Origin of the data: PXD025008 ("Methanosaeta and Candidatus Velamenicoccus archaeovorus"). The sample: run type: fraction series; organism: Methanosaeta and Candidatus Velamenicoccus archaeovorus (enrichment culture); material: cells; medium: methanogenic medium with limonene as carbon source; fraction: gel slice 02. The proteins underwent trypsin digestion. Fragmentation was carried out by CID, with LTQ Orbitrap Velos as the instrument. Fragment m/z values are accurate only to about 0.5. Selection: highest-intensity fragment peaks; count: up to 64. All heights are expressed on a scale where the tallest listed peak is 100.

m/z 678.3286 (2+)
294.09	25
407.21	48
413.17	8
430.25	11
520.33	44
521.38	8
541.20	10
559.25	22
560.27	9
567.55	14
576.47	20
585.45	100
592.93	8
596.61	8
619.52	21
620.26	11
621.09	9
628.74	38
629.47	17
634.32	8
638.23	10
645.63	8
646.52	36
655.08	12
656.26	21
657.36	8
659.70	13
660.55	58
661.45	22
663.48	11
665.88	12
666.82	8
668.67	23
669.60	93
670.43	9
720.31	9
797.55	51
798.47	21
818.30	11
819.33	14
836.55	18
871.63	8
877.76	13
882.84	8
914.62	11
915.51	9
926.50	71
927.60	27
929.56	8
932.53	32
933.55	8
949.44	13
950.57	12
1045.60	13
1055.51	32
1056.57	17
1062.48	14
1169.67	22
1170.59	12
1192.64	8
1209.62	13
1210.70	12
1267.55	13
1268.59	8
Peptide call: VSNEENYLLM[+15.9949]K (very strong)
Modified residues: oxidation on M10
Elemental formula: C58H94N14O21S
Calculated mass: 1354.6439 Da
Mass error: -0.9 ppm
Intensity explained: 60%
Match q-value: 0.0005
Observed mass: 1354.643 Da
Order taken from the database: N6-Y7
Peaks accounted for:
294.09,y2
407.21,y3
413.17,b4-NH3
430.25,b4
520.33,y4
521.38,y4 isotope
541.20,b5-H2O
559.25,b5
560.27,b5 isotope
585.45,y9^2
628.74,y10^2
656.26,b6-NH3
657.36,b6-NH3 isotope
669.60,parent-H2O^2
797.55,y6
798.47,y6 isotope
818.30,b7-H2O
819.33,b7-NH3
926.50,y7
927.60,y7 isotope
949.44,b8
1055.51,y8
1056.57,y8 isotope
1062.48,b9
1169.67,y9
1170.59,y9 isotope
1209.62,b10
1210.70,b10 isotope